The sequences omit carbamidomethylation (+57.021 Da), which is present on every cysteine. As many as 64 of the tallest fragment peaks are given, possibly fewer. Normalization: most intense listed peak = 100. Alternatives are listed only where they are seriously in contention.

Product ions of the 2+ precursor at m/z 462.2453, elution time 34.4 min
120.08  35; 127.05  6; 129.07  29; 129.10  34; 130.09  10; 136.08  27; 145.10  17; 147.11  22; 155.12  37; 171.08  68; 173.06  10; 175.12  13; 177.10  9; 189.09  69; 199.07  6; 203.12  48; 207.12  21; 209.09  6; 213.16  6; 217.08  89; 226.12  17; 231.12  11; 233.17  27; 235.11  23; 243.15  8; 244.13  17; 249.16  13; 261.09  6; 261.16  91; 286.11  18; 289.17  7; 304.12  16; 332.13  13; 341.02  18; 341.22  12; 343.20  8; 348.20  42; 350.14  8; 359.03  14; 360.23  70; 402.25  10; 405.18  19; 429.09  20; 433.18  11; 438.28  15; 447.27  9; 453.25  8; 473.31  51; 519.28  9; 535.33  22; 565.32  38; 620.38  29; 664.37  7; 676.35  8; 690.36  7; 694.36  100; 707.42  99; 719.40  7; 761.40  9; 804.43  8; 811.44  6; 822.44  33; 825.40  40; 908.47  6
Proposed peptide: DTSFIVNK 55% / DSTFIVNK 20% / other 25%
The order of two neighbouring residues is in doubt.
Precursor neutral mass: 922.476 Da
Fragment matches (best match):
- Imm-F, 120.08
- y1-18, 129.10
- y1-17, 130.09
- y1, 147.11
- a2, 189.09
- b2-18, 199.07
- int SF-28, 207.12
- int IV, 213.16
- b2, 217.08
- int SF, 235.11
- y2-18, 243.15
- y2-17, 244.13
- y2, 261.16
- b3-18, 286.11
- b3, 304.12
- y3-17, 343.20
- int SFI, 348.20
- y3, 360.23
- b4-18, 433.18
- int SFIV, 447.27
- parent-18^2, 453.25
- y4, 473.31
- y5, 620.38
- y6, 707.42
Likely co-fragmented peptide: VMEYINR (2+), giving y1 175.12, b2 231.12, y2 289.17, y3 402.25, y4 565.32, y5 694.36, y6 825.40

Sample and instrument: Sample from Homo sapiens. Conditions of this sample: strain: HEK293T; material: cells. Protein cleavage by trypsin. Note that the instrument was Orbitrap Fusion Lumos.